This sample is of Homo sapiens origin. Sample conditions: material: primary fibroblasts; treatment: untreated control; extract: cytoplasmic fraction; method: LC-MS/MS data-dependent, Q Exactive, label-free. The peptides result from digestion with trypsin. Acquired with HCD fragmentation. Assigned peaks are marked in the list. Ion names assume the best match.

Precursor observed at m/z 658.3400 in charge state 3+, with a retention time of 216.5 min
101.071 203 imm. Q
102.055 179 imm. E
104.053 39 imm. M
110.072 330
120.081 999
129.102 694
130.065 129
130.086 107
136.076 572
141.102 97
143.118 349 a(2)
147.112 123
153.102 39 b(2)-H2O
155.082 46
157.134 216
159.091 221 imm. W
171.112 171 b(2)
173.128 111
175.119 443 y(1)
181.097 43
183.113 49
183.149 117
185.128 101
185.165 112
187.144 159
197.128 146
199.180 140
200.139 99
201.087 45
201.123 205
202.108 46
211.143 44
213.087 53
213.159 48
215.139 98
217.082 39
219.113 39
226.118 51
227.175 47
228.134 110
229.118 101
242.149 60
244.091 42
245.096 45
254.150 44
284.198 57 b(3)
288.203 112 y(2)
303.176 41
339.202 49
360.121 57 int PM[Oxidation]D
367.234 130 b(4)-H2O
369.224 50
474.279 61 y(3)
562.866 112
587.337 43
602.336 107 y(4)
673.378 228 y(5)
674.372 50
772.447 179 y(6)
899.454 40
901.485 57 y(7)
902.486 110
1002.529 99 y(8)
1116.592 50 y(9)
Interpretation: GLLTIPM[Oxidation]DNTEVAQWLR
Estimated probability: 90%
Modifications: oxidation on M7 | Formula: C87H141N23O27S | Theoretical neutral mass: 1972.0088 Da | Precursor error: -5.4 ppm | Bonds covered: 11 of 16 | Stretches of unproven order: G1-L2, T4-D8